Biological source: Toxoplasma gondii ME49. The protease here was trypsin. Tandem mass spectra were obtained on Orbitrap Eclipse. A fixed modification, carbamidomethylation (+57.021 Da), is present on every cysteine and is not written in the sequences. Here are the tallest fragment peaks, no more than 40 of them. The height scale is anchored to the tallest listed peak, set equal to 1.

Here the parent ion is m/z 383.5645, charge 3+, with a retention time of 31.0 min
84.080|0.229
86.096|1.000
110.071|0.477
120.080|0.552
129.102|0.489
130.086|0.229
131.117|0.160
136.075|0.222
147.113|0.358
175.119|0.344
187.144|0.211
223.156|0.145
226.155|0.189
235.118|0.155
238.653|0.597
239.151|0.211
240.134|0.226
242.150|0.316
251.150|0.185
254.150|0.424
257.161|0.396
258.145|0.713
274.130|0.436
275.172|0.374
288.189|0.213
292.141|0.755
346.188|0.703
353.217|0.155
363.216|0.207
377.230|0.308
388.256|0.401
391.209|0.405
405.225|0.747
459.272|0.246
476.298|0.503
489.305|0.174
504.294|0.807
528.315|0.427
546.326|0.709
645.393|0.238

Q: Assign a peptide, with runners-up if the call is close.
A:
1. GPHIVVGTLQK (99%)

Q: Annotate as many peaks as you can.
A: 147.113 y1, 275.172 y2, 388.256 y3, 489.305 y4, 546.326 y5, 645.393 y6, 292.141 b3, 405.225 b4, 504.294 b5, 129.102 y1-H2O, 130.086 y1-NH3, 257.161 y2-H2O, 258.145 y2-NH3, 528.315 y5-H2O, 274.130 b3-H2O, 377.230 a4, 476.298 a5, 223.156 int HI-CO, 235.118 int PH, 242.150 int LQ, 251.150 int HI, 84.080 immonium K-NH3, 86.096 immonium L/I, 110.071 immonium H